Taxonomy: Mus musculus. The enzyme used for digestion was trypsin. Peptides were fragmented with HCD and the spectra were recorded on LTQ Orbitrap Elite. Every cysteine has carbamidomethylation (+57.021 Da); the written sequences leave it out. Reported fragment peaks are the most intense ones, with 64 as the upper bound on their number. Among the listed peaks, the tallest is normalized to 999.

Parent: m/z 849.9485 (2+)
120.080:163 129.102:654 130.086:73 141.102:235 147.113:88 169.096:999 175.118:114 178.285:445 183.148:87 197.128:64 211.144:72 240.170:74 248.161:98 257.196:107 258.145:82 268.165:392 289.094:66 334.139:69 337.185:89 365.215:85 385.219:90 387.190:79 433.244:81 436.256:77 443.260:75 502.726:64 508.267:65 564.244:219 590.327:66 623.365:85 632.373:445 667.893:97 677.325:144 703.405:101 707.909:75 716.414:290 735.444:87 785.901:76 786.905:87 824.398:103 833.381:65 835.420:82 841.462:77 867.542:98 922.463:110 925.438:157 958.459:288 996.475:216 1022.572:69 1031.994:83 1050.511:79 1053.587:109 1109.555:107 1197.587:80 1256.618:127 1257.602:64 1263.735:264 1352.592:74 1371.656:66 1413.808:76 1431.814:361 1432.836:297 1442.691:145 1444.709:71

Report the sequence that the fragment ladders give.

Precursor record: m/z 849.9485 | charge 2+ | neutral mass 1697.882 Da.

The y ions, taken from the C-terminus, build up from water plus a proton (19.018):
y1 147.113: +128.095 = K
y? 564.244: +417.131 = residues left unassigned
y? 677.325: +113.081 = L/I
y? 824.398: +147.073 = F
y? 925.438: +101.040 = T
y? 996.475: +71.037 = A
y? 1109.555: +113.080 = L/I
y? 1256.618: +147.063 = F
y? 1371.656: +115.038 = D
y? 1442.691: +71.035 = A
Last y ion to MH+: 256.20 = tentatively K + K

b series, read from the N-terminus, beginning at a proton (1.007):
b2 257.196: +256.189 = tentatively K + K
b? 443.260: +186.064 = a gap that could be W, or A + D, or E + G
b? 590.327: +147.067 = F
b? 703.405: +113.078 = L/I
b? 1022.572: +319.167 = a gap that could be R + Y

Combined: [gap 256.189]ADFLATFL[gap 417.131]K. These steps give only the mass of each gap. Mass does not tell L from I, so L stands for either.

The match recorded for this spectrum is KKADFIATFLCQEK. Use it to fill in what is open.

KK accounts for the 256.189 gap (calc. 256.190).
C(+57.02)QE accounts for the 417.131 gap (calc. 417.132).
Calculated mass 1697.881 Da; observed 1697.882 Da.

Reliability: confident, 99%
Annotation:
120.08,imm. F
129.10,y1-H2O+
130.09,y1-NH3+
147.11,y1+
240.17,b2-NH3+
257.20,b2+
258.15,y2-H2O+
334.14,internal ADF
387.19,y3-NH3+
433.24,internal FIAT
443.26,b4+
564.24,y4+
590.33,b5+
677.33,y5+
703.41,b6+
785.90,y13++
824.40,y6+
925.44,y7+
996.48,y8+
1022.57,b9+
1109.56,y9+
1256.62,y10+
1371.66,y11+
1442.69,y12+